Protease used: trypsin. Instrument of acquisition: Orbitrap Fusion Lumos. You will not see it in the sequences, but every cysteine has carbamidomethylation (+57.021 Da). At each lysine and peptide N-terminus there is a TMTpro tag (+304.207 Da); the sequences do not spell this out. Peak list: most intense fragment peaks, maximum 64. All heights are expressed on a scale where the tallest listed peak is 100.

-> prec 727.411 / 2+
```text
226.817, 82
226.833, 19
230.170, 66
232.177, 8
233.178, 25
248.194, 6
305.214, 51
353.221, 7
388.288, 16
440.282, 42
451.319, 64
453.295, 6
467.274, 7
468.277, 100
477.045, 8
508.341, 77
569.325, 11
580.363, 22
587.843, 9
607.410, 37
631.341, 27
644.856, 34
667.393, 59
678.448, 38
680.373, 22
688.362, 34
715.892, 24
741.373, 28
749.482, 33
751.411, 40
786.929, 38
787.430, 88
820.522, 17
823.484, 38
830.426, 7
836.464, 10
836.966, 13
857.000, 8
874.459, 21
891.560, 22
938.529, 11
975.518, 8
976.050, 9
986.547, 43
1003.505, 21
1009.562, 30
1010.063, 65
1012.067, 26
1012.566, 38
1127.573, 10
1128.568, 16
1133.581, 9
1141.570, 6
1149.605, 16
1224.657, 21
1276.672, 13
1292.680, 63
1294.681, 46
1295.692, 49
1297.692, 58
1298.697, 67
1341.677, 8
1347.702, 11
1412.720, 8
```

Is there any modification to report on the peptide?
No, none to report.

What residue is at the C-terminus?
Lysine, K.

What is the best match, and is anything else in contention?
YYGVSEK, very high, 99%

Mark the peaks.
mz,ion
468.28,b1
787.43,b4
451.32,y1
667.39,y3
305.21,intact tag
986.55,y6
440.28,a1
823.48,y5
688.36,b3
631.34,b2
580.36,y2
874.46,b5
1003.51,b6

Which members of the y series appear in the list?
y1, y2, y3, y5 and y6.

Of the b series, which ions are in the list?
b1, b2, b3, b4, b5 and b6.

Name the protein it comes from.
Small ribosomal subunit protein uS4A (rpsD1, Q6MJ35), residues 66 to 72.